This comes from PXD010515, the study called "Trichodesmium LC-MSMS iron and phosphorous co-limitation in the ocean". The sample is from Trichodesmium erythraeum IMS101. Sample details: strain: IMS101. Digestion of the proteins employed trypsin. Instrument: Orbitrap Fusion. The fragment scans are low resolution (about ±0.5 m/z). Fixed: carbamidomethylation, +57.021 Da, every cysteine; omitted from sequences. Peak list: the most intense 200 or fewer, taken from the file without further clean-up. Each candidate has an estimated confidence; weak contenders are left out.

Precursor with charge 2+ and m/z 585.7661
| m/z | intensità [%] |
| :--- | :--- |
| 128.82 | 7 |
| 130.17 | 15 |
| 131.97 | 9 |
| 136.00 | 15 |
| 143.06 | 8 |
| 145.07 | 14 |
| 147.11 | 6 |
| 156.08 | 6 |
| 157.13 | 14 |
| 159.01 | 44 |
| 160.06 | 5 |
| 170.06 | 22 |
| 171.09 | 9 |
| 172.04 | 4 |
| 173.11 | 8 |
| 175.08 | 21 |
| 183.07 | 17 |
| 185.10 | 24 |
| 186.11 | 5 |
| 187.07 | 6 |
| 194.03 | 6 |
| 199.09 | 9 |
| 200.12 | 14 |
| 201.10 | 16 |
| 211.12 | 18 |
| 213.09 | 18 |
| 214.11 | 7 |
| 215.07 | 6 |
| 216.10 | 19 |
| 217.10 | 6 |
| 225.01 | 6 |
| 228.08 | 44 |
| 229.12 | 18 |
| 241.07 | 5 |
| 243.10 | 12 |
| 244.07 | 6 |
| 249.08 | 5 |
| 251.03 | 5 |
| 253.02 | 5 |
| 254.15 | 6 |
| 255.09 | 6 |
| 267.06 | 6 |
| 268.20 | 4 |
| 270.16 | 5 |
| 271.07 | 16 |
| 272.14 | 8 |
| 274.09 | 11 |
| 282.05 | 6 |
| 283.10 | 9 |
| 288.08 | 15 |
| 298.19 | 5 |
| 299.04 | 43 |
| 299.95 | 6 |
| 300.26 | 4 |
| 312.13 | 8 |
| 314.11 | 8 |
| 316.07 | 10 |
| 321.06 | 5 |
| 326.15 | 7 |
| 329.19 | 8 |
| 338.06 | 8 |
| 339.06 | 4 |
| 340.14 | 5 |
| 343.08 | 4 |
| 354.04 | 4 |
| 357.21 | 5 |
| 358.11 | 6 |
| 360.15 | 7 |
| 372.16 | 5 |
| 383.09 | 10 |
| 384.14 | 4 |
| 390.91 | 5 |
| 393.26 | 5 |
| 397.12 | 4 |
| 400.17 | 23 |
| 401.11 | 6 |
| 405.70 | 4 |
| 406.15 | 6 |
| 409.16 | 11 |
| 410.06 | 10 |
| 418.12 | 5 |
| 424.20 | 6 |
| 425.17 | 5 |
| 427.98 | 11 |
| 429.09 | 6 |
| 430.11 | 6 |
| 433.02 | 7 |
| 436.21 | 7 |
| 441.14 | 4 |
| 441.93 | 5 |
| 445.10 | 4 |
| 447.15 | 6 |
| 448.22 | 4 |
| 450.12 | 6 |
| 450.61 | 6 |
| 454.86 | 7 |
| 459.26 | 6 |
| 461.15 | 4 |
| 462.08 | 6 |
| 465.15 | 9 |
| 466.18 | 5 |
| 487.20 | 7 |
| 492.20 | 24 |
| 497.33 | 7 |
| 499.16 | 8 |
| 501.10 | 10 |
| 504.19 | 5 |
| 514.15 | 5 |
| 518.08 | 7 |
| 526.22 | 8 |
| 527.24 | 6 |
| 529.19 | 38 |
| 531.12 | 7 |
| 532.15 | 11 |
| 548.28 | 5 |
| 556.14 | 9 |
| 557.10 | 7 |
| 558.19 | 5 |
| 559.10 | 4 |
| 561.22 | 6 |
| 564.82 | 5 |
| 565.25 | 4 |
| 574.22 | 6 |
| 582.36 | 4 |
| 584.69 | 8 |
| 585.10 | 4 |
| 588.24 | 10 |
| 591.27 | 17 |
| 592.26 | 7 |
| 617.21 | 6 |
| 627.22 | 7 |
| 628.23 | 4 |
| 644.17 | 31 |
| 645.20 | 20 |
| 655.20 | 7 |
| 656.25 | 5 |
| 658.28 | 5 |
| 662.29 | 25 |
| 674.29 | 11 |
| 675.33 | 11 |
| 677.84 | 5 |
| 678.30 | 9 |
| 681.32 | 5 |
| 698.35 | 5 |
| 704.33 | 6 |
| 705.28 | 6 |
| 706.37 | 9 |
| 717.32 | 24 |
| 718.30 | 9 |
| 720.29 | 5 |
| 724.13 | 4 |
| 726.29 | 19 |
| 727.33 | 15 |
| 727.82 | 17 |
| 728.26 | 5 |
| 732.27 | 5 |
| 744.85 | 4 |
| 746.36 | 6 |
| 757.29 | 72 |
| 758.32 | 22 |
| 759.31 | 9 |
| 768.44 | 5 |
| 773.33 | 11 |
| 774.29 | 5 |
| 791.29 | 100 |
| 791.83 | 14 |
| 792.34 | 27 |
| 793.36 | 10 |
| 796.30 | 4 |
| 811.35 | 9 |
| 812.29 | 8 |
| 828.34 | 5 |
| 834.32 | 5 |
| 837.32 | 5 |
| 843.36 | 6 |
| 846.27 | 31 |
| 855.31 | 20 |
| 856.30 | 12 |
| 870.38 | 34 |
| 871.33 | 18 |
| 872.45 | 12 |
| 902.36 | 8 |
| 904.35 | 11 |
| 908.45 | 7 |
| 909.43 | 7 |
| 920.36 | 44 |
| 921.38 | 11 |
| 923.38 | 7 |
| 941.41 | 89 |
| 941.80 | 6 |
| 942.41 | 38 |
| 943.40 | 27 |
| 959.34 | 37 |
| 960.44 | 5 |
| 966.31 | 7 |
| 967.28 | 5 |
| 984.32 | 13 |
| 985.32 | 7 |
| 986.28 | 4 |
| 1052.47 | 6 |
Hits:
  WEEAVM[Oxidation]AYR (0.90)
Error: +0.1 ppm | Explained intensity: 8% | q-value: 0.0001 | From protein: Glycosyl transferase, family 2 (Tery_2707, Q111C8) | Position in protein: 574-582 | Neutral mass: 1169.518 Da | Stretches of unproven order: A4-V5, A7-Y8
Assignments:
136.00,imm. Y
157.13,y1-H2O
175.08,y1
288.08,a2
298.19,b2-H2O
316.07,b2
409.16,y3
445.10,b3
556.14,y4
726.29,y6
855.31,y7
856.30,y7 isotope
984.32,y8
985.32,y8 isotope